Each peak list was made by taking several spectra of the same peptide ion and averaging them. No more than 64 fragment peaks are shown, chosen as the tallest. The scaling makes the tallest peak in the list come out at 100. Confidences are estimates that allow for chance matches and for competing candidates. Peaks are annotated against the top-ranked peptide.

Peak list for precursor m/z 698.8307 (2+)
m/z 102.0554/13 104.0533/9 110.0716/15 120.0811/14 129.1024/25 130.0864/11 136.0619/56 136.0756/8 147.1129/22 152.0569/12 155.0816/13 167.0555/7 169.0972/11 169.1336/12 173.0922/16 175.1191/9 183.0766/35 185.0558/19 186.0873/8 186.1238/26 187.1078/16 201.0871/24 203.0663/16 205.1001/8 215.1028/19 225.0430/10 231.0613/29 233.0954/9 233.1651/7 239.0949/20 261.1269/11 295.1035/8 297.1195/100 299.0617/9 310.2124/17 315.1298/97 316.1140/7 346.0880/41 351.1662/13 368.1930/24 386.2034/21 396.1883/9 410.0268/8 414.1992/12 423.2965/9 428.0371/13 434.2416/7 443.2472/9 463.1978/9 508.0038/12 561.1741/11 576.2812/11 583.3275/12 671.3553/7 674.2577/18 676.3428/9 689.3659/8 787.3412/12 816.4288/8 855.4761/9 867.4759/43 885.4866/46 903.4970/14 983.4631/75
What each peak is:
147.1129  y1
561.1741  y4
674.2577  y5
787.3412  y6
983.4631  y8
201.0871  b2
315.1298  b3
414.1992  b4
129.1024  y1-H2O
130.0864  y1-NH3
463.1978  y4-H3PO4
576.2812  y5-H3PO4
689.3659  y6-H3PO4
885.4866  y8-H3PO4
443.2472  y8-H3PO4(2+)
183.0766  b2-H2O
297.1195  b3-H2O
396.1883  b4-H2O
102.0554  a1
173.0922  a2
386.2034  a4
186.0873  int. AN
310.2124  int. PVI
423.2965  int. PVIL
583.3275  int. PVILC[+57.0215]
Best match: EANVPVILC[+57.0215]SS[+79.9663]K
Match confidence: about even
Not ruled out: EANVPVILC[+57.0215]S[+79.9663]SK (about even)

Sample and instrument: Sample from Escherichia coli. These are HCD spectra.